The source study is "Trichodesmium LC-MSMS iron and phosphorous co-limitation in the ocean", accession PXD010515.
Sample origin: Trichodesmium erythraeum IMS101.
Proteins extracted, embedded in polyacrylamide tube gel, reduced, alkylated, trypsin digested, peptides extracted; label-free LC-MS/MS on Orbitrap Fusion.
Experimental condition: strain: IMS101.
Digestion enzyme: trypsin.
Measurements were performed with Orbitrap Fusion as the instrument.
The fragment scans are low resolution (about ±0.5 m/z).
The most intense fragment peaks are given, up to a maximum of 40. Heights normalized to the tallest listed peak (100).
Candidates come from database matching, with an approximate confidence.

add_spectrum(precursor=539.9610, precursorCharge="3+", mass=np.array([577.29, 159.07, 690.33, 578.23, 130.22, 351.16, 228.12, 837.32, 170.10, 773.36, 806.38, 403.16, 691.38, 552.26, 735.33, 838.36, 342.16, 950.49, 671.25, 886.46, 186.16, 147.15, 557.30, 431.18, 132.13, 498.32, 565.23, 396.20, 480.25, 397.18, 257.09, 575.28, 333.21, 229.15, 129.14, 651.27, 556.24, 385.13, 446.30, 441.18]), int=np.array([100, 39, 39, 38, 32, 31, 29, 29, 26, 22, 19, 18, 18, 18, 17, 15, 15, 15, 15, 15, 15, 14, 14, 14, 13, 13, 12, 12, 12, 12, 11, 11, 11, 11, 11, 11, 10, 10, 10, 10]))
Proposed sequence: GGLNVGAVLM(ox)LPEGFK
Reliability: almost certain, 99%
Close rivals: none close
Modifications: oxidation on M10; Monoisotopic mass: 1616.8596 Da; Backbone bonds with an ion: 11 of 15; Source protein: Cytochrome f (petA, Q114L7); Neutral mass: 1616.861 Da
Identified fragments: 129.14 -> y1-H2O | 147.15 -> y1 | 228.12 -> b3 | 333.21 -> y3-H2O | 342.16 -> b4 | 351.16 -> y3 | 441.18 -> b5 | 480.25 -> y4 | 498.32 -> b6 | 577.29 -> y5 | 578.23 -> y5 iso1 | 690.33 -> y6 | 691.38 -> y6 iso1 | 837.32 -> y7 | 838.36 -> y7 iso1 | 950.49 -> y8